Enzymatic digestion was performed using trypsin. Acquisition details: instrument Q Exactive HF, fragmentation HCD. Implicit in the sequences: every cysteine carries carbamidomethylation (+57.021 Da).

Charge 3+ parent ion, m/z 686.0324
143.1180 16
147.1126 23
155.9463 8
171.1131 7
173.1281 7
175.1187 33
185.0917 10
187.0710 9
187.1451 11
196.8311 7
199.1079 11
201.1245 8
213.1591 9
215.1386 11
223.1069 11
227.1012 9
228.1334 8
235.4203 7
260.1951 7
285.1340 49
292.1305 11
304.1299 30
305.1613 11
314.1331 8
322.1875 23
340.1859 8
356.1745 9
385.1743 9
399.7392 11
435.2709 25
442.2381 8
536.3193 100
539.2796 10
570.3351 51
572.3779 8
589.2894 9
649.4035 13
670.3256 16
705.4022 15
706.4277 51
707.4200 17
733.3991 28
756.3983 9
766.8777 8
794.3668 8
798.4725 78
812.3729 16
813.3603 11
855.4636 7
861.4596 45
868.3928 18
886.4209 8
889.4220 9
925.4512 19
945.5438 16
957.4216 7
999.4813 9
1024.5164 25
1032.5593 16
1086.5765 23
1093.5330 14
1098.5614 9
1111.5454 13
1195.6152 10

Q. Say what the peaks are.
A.
y1 +K: 147.1126
y2 +L: 260.1951
y6: 572.3779
y8 +PE: 798.4725
y8^2: 399.7392
y9 +F: 945.5438
y10 +S: 1032.5593
y11 +Y: 1195.6152
b6: 570.3351
b7 +Y: 733.3991
b8 +Q: 861.4596
b9 +Y: 1024.5164
b10 +S: 1111.5454
b10-H2O: 1093.5330
a7: 705.4022
int AGY: 292.1305
int PEL: 340.1859
int PELGAA: 539.2796

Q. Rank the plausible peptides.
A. RTLAAGYQYSFPELGAALK
Probability correct: 99%

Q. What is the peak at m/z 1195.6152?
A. The peak at m/z 1195.6152 is assigned to y11, which represents the last 11 residues (YSFPELGAALK), charge 1+.